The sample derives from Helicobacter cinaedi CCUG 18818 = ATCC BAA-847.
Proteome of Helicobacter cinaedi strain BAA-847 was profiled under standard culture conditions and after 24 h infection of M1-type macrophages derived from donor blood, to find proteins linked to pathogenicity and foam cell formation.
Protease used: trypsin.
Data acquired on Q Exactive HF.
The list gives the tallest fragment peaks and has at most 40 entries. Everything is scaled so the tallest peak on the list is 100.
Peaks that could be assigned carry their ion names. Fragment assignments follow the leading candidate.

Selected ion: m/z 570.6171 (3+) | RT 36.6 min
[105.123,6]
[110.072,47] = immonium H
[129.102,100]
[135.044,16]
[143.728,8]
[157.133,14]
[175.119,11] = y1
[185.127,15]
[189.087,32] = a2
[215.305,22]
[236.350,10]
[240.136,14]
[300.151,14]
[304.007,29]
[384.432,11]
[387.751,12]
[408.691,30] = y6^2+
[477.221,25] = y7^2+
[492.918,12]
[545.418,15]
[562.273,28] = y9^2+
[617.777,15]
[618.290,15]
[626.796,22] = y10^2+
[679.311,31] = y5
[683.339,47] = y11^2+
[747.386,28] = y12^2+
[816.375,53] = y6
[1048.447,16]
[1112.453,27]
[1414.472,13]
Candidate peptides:
1) SEKLEGLHHNEFNR (prob. 99%)
PTMs: none; Chemical formula: C73H112N24O24; Calculated monoisotopic mass: 1708.8281 Da; Precursor error: +0.8 ppm; Matched intensity: 48%; Cleavages seen: 8 of 13; Protein match: Hydrogenase accessory protein HypB (hypB, A0AAI8QFP2); Position in protein: 2-15; Taxon: Helicobacter cinaedi; Measured neutral mass: 1708.829 Da